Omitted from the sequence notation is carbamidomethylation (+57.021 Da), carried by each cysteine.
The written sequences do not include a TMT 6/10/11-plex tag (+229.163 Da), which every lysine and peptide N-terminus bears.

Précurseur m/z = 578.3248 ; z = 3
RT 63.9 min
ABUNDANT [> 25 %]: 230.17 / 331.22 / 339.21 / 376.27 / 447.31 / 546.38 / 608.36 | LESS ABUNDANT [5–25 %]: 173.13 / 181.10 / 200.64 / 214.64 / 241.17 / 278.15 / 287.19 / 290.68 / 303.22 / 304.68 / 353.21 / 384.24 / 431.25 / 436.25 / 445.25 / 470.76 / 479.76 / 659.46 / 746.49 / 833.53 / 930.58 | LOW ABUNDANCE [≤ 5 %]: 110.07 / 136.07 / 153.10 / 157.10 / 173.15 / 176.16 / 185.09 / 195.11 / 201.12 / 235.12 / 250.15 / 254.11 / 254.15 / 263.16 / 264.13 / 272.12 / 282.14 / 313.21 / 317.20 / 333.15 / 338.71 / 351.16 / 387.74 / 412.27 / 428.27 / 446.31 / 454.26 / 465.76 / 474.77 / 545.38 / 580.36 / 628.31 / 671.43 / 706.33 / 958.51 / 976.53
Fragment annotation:
376.27 → y1
447.31 → y2
546.38 → y3
659.46 → y4
746.49 → y5
833.53 → y6
930.58 → y7
331.22 → b1
428.27 → b2
706.33 → b4
608.36 → b4-H3PO4
976.53 → b8-H3PO4
303.22 → a1
157.10 → internal PS-CO
173.13 → internal SI-CO
185.09 → internal PS
195.11 → internal PP
201.12 → internal SI
254.11 → internal PSS-H2O
264.13 → internal PPS-H2O
272.12 → internal PSS
282.14 → internal PPS
230.17 → whole tag
Call: TPPT[+79.9663]PPSSIVAK
Posterior probability: 0.99
Mods: phosphorylation on T4 | Elemental formula: C70[13C]8H132N15[15N]2O24P | Bond coverage: 10 of 11 | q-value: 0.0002 | Measured neutral mass: 1731.953 Da | Order not shown by the fragments: P3-T4

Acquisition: This sample is of Homo sapiens origin. The study asks how pancreatic cancer cells adapt to pharmacologic inhibition of the amino acid transporter LAT1. MIA PaCa-2 cells were treated with the LAT1 inhibitor JPH203, and a second experiment combined it with the AKT inhibitor MK-2206. Each experiment is one TMT-multiplexed set: the phosphoproteomics set was enriched by IMAC and run as several fractions, and the combination set was run as two runs. The digesting enzyme was trypsin. The instrument in this experiment was Q Exactive.